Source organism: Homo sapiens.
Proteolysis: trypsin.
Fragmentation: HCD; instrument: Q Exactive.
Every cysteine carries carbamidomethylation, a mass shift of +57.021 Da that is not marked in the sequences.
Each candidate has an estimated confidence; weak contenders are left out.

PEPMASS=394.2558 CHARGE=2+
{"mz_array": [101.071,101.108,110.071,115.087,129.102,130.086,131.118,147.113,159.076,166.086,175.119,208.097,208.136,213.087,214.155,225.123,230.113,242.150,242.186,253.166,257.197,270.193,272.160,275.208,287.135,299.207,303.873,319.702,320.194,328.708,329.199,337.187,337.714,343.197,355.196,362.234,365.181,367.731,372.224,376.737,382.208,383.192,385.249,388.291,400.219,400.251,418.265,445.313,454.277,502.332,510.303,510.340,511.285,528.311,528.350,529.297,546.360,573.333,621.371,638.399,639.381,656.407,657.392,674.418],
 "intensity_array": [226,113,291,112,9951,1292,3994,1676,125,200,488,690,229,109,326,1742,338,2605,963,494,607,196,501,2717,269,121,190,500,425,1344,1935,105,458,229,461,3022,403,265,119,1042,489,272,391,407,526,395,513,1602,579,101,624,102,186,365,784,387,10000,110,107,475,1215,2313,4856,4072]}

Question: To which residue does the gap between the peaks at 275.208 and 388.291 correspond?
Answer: That is a gap of 113.083, so it matches leucine or isoleucine (L/I) (residue mass 113.084).

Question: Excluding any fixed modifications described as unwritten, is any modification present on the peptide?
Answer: No modifications to list.

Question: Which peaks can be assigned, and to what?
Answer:
ion	m/z
Q immonium	101.071
K immonium	101.108
y1-18	129.102
y1-17	130.086
y1	147.113
internal TG	159.076
a2	214.155
b2-17	225.123
internal QT	230.113
b2	242.150
internal LK	242.186
y2-18	257.197
internal TGL	272.160
y2	275.208
internal QTG	287.135
internal GLK	299.207
y6-18^2+	328.708
y6-17^2+	329.199
y6^2+	337.714
b3	343.197
a4	372.224
b4-18	382.208
b4-17	383.192
precursor-18^2+	385.249
y3	388.291
b4	400.219
y4	445.313
y5-18	528.350
y5	546.360
y6-18	656.407
y6-17	657.392
y6	674.418

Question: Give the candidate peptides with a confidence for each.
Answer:
* IQTGLKK	almost certain, 99%

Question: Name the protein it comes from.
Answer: Ras GTPase-activating-like protein IQGAP1 (IQGAP1, P46940), residues 1459 to 1465.

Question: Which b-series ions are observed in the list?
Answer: b2, b3 and b4.